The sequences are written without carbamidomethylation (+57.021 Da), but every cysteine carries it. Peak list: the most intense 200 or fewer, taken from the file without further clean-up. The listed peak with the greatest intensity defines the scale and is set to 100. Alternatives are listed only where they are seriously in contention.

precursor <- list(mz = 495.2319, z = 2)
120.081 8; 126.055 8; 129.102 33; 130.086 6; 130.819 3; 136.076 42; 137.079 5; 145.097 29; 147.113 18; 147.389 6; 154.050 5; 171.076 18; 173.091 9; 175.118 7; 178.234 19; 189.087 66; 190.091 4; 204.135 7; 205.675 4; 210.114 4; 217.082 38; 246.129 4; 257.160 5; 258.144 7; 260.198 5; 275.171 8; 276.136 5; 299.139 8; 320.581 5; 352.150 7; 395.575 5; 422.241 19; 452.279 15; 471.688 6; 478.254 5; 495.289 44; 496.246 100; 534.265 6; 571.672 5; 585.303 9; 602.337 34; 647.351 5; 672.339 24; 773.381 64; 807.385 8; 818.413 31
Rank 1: SETSYFQK (0.99)
PTMs: none; Calculated monoisotopic mass: 988.4502 Da; Precursor mass error: -0.9 ppm; Backbone bonds with an ion: 6 of 7; Order taken from the database: S1-E2
Marked peaks:
  120.081 immonium F
  129.102 y1-H2O
  130.086 y1-NH3
  136.076 immonium Y
  137.079 immonium Y 13C
  147.113 y1
  189.087 a2
  190.091 a2 13C
  217.082 b2
  257.160 y2-H2O
  258.144 y2-NH3
  275.171 y2
  276.136 internal FQ
  352.150 internal TSY
  422.241 y3
  585.303 y4
  672.339 y5
  773.381 y6

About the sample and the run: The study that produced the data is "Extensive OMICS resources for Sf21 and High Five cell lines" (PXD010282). The study's record names Spodoptera frugiperda and Trichoplusia ni. Sample conditions: strain: High Five; material: cells; extract: tryptic peptides, high pH reversed-phase prefractionated; method: MaxQuant Andromeda peak list, HCD FTMS. Proteins were proteolysed with trypsin. Multiply charged fragments may be listed at their singly charged m/z, since the data were charge-deconvoluted.